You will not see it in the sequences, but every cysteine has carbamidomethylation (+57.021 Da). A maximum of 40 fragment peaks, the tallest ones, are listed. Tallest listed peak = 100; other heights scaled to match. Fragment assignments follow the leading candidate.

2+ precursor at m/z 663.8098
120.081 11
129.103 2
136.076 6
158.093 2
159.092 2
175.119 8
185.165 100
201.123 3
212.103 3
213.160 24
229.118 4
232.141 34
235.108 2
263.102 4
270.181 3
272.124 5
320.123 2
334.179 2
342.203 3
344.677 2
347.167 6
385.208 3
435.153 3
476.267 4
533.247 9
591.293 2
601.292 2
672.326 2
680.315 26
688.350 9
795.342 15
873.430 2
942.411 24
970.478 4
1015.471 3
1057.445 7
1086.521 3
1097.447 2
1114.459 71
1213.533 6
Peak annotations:
- 175.12: y(1) +R
- 232.14: y(2) +G
- 347.17: y(3) +D
- 533.25: y(4) +W
- 680.32: y(5) +F
- 795.34: y(6) +D
- 942.41: y(7) +F
- 1057.45: y(8) +D
- 1114.46: y(9) +G
- 1213.53: y(10) +V
- 213.16: b(2) +LV
- 270.18: b(3) +G
- 385.21: b(4) +D
- 158.09: y(1)-NH3
- 185.17: a(2)
- 235.11: internal DF-CO
- 263.10: internal DF
- 272.12: internal VGD
- 320.12: internal GDF
- 435.15: internal GDFD
- 120.08: imm. F
- 159.09: imm. W
Hits: {"LVGDFDFWDGR": 0.99}
Modified residues: none | Elemental formula: C62H83N15O18 | Monoisotopic mass: 1325.6041 Da | Mass error: +0.8 ppm | Intensity explained: 86% | Taxon: Frankia alni | Measured neutral mass: 1325.605 Da

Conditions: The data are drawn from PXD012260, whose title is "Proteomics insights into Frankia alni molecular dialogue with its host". The sample was prepared from Frankia alni ACN14a. Experimental condition: strain: ACN14a. enzyme=trypsin. Which instrument? Q Exactive.